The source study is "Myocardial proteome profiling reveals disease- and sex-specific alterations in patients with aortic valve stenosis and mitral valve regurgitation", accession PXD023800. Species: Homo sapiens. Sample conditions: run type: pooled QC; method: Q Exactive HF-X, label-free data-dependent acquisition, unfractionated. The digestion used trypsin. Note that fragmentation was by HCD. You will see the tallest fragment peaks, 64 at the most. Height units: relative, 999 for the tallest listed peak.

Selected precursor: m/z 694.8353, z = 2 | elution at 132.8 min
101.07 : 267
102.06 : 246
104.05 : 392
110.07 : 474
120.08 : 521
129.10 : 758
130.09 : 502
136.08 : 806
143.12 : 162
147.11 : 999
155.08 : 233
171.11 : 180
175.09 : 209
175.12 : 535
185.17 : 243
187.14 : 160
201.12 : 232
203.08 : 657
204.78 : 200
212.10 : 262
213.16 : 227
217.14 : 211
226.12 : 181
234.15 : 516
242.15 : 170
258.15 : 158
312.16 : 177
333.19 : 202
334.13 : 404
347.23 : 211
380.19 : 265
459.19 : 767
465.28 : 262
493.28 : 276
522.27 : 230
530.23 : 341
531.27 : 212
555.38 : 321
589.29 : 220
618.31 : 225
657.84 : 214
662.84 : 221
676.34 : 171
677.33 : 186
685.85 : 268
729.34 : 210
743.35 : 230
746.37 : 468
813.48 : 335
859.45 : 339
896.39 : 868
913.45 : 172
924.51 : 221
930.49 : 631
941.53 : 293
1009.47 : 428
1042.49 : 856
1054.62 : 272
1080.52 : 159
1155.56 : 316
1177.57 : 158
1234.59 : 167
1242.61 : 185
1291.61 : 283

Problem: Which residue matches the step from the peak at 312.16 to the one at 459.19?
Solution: Spacing 147.03 -> methionine (M) with oxidation, residue mass 147.04.

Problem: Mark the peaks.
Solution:
ion	m/z
Imm-Q	101.07
Imm-E	102.06
Imm-M	104.05
y1-H2O	129.10
y1-NH3	130.09
y1	147.11
y2-H2O	258.15
b3	312.16
b4	459.19
b5	530.23
y5	618.31
prec-CH4SO++	662.84
y6-NH3	729.34
y6	746.37
y7	859.45
y8-NH3	913.45
y8	930.49

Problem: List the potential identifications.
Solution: (pyro)-QSIM(ox)AIQNEVEK - fairly high

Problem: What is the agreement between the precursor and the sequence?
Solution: The calculated m/z equals 694.8399; accordingly, the error equals -6.7 ppm.

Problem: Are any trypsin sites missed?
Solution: Missed sites: 0.

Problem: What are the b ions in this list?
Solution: b3, b4 and b5.

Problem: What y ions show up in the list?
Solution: y1, y5, y6, y7 and y8.